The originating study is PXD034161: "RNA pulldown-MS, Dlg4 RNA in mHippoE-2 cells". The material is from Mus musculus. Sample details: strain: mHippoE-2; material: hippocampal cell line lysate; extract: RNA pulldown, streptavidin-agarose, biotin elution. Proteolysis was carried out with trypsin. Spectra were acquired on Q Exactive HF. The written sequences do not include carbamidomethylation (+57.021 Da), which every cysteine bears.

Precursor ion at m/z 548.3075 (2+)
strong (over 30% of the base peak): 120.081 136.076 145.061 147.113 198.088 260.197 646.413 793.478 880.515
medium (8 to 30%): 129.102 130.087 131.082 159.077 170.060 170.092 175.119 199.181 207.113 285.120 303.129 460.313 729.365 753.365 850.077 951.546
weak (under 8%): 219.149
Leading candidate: GSASFVSSLLK
Match probability: 0.99
Modified residues: none
Mass error: +3.0 ppm
Backbone bonds with an ion: 7 of 10
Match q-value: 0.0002
Observed mass: 1094.600 Da
Annotation:
120.081  immonium F
129.102  y1-H2O
130.087  y1-NH3
131.082  internal-SA-CO
145.061  b2
147.113  y1
159.077  internal-SA
198.088  b3-H2O
260.197  y2
285.120  b4-H2O
303.129  b4
460.313  y4
646.413  y6
793.478  y7
880.515  y8
951.546  y9